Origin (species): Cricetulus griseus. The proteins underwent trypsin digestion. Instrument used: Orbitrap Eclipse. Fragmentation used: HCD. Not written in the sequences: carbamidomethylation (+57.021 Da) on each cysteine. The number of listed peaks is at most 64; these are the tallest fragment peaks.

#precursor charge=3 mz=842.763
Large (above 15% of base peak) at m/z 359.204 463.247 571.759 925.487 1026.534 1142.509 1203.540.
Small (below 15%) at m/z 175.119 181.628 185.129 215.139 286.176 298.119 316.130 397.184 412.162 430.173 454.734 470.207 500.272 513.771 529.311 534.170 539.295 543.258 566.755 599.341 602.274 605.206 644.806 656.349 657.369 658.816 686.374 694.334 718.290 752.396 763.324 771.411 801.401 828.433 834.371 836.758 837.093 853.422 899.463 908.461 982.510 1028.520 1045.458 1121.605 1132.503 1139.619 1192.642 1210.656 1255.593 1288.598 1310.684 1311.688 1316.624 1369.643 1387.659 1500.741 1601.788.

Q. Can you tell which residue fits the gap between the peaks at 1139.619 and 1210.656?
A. A gap of 71.037 fits alanine (A), residue mass 71.037.

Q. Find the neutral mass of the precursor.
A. 2525.267 Da, where the mass equals 3 times (m/z − 1.00728).

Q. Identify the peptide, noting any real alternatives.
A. KEELVSSEDDALALTPGNQGLPSR (prob. 0.99)

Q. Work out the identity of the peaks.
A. 925.49 y9 | 1026.53 y10 | 1203.54 b11 | 463.25 y9^2+ | 359.20 y3 | 1387.66 b13 | 1139.62 y11 | 599.34 b5 | 1316.62 b12 | 1210.66 y12 | 828.43 y8 | 513.77 y10^2+ | 602.27 b11^2+ | 529.31 y5 | 1132.50 b10 | 694.33 b13^2+ | 801.40 b15^2+ | 837.09 p-NH3^3+ | 1601.79 b15 | 175.12 y1 | 658.82 b12^2+ | 1500.74 b14 | 500.27 b4 | 566.76 b10^2+ | 908.46 y9-NH3 | 1369.64 b13-H2O | 215.14 internal LT | 771.41 y7 | 657.37 y6 | 286.18 internal ALT | 1192.64 y12-H2O | 454.73 y9-NH3^2+ | 185.13 internal AL | 836.76 p-H2O^3+ | 397.18 internal PGNQ | 686.37 b6 | 1121.61 y11-H2O

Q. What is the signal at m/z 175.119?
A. m/z 175.119 is assigned as y1, that is, the last residue (R), charge 1+.

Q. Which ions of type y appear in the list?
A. y1, y3, y5, y6, y7, y8, y9, y10, y11 and y12.